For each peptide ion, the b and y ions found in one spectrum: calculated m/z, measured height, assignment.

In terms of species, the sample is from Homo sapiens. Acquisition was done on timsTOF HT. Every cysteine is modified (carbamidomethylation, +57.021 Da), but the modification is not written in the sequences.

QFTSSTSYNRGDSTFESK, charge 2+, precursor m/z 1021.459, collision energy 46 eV
> 234.145 8490 <y2>
> 377.182 9999 <b3>
> 510.256 6161 <y4>
> 698.336 7123 <y6>
> 902.389 4521 <b8>
> 1026.485 3835 <y9>
> 1303.591 6987 <y11>
> 1344.582 4521 <b12>
> 1491.671 6025 <y13>

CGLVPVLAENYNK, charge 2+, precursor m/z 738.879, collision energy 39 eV
> 218.059 5351 <b2>
> 261.156 2416 <y2>
> 331.143 7187 <b3>
> 424.219 1712 <y3>
> 430.212 1345 <b4>
> 527.265 1987 <b5>
> 538.262 1406 <y4>
> 626.333 1560 <b6>
> 667.305 1560 <y5>
> 738.342 1590 <y6>
> 739.417 1070 <b7>
> 851.426 2355 <y7>
> 950.494 1743 <y8>
> 1047.547 9999 <y9>
> 1146.615 1437 <y10>
> 1259.699 1284 <y11>
> 1330.646 1560 <b12>

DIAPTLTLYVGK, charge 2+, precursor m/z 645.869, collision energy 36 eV
> 204.134 496 <y2>
> 229.118 2131 <b2>
> 300.155 1643 <b3>
> 303.203 2178 <y3>
> 397.208 779 <b4>
> 466.266 4628 <y4>
> 498.256 458 <b5>
> 579.350 1993 <y5>
> 611.340 382 <b6>
> 680.398 5751 <y6>
> 712.388 413 <b7>
> 793.482 5722 <y7>
> 894.529 6943 <y8>
> 988.535 458 <b9>
> 991.582 9999 <y9>
> 1062.619 2422 <y10>
> 1087.603 382 <b10>